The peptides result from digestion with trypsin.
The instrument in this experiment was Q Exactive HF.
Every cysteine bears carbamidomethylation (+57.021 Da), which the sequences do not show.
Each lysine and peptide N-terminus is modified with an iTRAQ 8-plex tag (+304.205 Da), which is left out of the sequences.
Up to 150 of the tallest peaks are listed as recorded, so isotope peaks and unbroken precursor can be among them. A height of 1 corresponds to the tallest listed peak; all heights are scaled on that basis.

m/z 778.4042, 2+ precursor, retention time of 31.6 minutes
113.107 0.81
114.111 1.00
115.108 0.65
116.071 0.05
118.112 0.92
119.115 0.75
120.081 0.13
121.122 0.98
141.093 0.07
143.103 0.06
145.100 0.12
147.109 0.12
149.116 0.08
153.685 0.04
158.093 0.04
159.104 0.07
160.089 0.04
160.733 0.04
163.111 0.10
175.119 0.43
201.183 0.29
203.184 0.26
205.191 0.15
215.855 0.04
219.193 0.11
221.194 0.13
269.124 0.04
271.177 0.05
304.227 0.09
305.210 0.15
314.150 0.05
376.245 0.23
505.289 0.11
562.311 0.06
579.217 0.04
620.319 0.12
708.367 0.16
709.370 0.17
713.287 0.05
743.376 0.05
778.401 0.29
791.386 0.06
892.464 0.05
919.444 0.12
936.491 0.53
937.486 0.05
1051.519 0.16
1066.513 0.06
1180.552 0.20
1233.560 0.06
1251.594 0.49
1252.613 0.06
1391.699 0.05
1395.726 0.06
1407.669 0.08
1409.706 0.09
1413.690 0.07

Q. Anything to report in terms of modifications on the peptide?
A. Negative.

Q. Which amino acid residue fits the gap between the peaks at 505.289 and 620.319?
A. Delta = 115.030; match: aspartate (D) (residue mass 115.027).

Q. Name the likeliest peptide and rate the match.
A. AEDGGGQFTTIR [very strong]

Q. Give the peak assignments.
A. [(113.107, "reporter ion"), (114.111, "reporter ion"), (115.108, "reporter ion"), (118.112, "reporter ion"), (119.115, "reporter ion"), (121.122, "reporter ion"), (158.093, "y1-NH3"), (175.119, "y1"), (271.177, "y2-NH3"), (505.289, "b2"), (620.319, "b3"), (778.401, "precursor^2"), (791.386, "b6"), (919.444, "b7"), (936.491, "y9"), (937.486, "y9 13C"), (1051.519, "y10"), (1066.513, "b8"), (1180.552, "y11"), (1251.594, "b10-NH3")]

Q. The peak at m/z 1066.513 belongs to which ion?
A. It is b8 at m/z 1066.513: the first 8 residues (AEDGGGQF), charge 1+.

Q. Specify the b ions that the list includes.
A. b2, b3, b6, b7 and b8.